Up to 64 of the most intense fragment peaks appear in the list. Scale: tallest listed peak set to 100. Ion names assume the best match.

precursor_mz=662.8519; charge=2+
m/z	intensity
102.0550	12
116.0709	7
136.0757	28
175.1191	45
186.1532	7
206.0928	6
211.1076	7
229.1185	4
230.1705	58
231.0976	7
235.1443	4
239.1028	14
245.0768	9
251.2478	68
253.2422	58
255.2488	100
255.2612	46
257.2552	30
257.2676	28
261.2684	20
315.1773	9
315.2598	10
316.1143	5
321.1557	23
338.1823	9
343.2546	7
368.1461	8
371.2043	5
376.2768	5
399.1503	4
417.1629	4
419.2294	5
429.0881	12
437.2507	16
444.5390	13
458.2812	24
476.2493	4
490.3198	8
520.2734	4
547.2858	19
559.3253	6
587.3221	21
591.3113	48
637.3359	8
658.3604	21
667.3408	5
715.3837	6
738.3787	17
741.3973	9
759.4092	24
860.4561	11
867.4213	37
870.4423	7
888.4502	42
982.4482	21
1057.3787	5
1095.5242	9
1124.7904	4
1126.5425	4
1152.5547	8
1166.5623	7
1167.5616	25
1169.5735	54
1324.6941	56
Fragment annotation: {"175.1191": "y1", "338.1823": "y2", "437.2507": "y3", "667.3408": "y5", "738.3787": "y6", "867.4213": "y7", "982.4482": "y8", "343.2546": "b1", "458.2812": "b2", "587.3221": "b3", "658.3604": "b4", "759.4092": "b5", "888.4502": "b6", "321.1557": "y2-17", "741.3973": "b5-18", "870.4423": "b6-18", "315.2598": "a1", "559.3253": "a3", "860.4561": "a6", "1324.6941": "p", "316.1143": "int(DEA)", "417.1629": "int(DEAT)", "102.0550": "Imm-E", "136.0757": "Imm-Y", "230.1705": "intact tag"}
Sequence: (+229.16)-LDEATEVYR (almost certain, 99%)
Formula: C55[13C]4H94N13[15N]O20
Monoisotopic mass: 1323.6873 Da
Precursor mass error: +1.4 ppm
Share of listed intensity explained: 43%
Bond coverage: 8 of 8
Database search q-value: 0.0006
From protein: N-alpha-acetyltransferase 15, NatA auxiliary subunit (A0A3Q2C6J7)
Position in protein: 240-248
Organism: Cyprinodon variegatus

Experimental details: Sample: Cyprinodon variegatus. Experimental condition: run type: fraction series; material: liver; sex: male; TMT mix: 5 ethinyl estradiol 100 ng/L pools and 5 solvent control (DMSO) pools; time: 7 days exposure. The enzyme used for digestion was trypsin. The instrument in this experiment was LTQ Orbitrap Elite.